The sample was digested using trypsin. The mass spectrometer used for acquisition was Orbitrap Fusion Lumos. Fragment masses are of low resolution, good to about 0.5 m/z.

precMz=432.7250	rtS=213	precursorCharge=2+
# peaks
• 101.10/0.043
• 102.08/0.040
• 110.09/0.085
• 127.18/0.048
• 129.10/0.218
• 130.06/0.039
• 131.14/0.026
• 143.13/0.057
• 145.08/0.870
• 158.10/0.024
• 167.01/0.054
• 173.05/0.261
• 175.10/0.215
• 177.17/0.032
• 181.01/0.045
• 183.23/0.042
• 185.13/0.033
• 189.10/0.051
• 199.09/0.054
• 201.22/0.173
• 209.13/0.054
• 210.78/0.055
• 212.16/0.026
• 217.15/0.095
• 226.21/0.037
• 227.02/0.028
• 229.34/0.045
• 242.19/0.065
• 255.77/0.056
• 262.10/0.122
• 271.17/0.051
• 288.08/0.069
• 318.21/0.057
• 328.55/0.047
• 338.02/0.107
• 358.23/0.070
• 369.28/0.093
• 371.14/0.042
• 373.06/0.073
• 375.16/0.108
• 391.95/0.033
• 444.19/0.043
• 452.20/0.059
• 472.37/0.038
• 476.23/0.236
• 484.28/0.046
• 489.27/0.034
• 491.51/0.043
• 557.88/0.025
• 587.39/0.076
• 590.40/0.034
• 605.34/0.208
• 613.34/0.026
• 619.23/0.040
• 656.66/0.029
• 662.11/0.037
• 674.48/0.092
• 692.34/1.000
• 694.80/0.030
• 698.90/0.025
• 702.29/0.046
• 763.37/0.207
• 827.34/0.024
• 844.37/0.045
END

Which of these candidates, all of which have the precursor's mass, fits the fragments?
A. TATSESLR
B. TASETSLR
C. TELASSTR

B, namely TASETSLR. Count the b and y ions that match: 6 for A, 8 for B and 2 for C.

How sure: almost certain
Annotation:
145.08	a2
158.10	y1-NH3
173.05	b2
175.10	y1
271.17	y2-NH3
288.08	y2
358.23	y3-NH3
371.14	b4-H2O
375.16	y3
476.23	y4
605.34	y5
692.34	y6
763.37	y7